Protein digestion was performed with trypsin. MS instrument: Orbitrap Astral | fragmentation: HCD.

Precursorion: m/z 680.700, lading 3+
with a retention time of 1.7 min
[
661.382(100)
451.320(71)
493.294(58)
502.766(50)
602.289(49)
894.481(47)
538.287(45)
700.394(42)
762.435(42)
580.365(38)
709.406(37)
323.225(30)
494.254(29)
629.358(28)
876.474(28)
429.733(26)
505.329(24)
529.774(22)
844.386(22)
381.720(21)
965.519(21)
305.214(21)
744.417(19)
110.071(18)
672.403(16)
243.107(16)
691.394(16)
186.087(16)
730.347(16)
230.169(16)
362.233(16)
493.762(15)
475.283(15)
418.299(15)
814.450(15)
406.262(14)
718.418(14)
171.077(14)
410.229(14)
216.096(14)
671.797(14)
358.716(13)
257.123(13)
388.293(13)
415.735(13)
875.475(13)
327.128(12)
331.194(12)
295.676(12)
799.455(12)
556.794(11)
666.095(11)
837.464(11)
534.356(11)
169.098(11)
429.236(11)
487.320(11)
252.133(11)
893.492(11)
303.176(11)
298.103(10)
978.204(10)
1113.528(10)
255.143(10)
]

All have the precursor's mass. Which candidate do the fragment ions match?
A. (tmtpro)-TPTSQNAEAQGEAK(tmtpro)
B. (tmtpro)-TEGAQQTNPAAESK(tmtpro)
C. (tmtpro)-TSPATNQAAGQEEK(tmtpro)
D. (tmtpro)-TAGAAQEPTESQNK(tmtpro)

Candidate C. b and y ions matched in the spectrum: 3 for A, 2 for B, 11 for C and 2 for D.

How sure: 99%
Fragment matches:
internal AGQ	257.123
tag ion	305.214
b1	406.262
y4-H2O²⁺	410.229
y1	451.320
b2-H2O	475.283
b2	493.294
y2	580.365
b4	661.382
y3-H2O	691.394
y3	709.406
b5-H2O	744.417
b5	762.435
y4	837.464
b6	876.474
y5	894.481
y6	965.519